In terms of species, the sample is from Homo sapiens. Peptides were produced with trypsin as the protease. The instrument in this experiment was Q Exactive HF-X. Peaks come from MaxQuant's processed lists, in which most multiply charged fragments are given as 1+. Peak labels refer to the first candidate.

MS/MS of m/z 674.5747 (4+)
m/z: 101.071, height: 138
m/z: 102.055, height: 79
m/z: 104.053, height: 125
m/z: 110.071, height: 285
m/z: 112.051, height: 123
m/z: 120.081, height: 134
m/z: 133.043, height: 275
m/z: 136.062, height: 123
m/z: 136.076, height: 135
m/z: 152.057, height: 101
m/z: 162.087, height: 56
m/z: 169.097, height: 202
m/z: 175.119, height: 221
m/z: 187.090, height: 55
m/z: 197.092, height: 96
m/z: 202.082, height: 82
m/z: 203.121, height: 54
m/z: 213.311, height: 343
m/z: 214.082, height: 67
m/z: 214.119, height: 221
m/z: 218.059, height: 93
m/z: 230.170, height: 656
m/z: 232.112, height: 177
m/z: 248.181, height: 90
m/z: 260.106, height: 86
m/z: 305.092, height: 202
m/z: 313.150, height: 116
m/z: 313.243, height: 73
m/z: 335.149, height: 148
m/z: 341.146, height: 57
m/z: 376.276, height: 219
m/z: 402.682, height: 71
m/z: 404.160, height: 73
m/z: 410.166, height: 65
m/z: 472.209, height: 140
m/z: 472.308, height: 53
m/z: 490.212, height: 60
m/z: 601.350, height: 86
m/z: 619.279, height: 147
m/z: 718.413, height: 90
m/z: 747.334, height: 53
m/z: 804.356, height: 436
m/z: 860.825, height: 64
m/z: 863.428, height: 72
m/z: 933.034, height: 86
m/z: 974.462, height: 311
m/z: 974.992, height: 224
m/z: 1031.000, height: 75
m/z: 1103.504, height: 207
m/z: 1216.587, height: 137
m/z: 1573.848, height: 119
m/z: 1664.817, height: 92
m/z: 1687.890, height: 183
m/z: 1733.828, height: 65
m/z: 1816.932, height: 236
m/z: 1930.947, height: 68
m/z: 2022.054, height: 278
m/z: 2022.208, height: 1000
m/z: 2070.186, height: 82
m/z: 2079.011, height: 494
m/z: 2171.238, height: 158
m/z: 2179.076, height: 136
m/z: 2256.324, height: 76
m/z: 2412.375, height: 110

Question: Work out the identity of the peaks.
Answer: 101.071 Imm-Q, 102.055 Imm-E, 104.053 Imm-M, 110.071 Imm-H, 120.081 Imm-F, 133.043 Imm-C(cam), 175.119 y1, 197.092 b2-NH3, 202.082 internal NS, 214.119 b2, 218.059 internal GC(+57.02), 230.170 intact tag, 232.112 internal C(+57.02)V-CO, 260.106 internal C(+57.02)V, 305.092 internal SGC(+57.02), 335.149 y2, 341.146 b4-NH3, 402.682 y6^2, 404.160 internal SGC(+57.02)V, 472.209 y3, 472.308 internal NK(+229.16), 601.350 internal ENK(+229.16), 619.279 y4, 747.334 y5, 804.356 y6, 974.462 y8, 1031.000 y15-H2O^2, 1103.504 y9, 1216.587 y10, 1573.848 y11, 1687.890 y12, 1816.932 y13, 1930.947 b16-H2O, 2079.011 y15

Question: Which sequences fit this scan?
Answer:
  VNSGC(+57.02)VMMENK(+229.16)LEGIGQFHC(+57.02)R (0.99)

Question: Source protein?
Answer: Microtubule-actin cross-linking factor 1, isoforms 1/2/3/4/5 (MACF1, Q9UPN3), residues 5112 to 5132.

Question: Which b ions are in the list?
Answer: b2.

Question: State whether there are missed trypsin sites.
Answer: 1 skipped, after K11.

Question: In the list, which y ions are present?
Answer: y1, y2, y3, y4, y5, y6, y8, y9, y10, y11, y12, y13 and y15.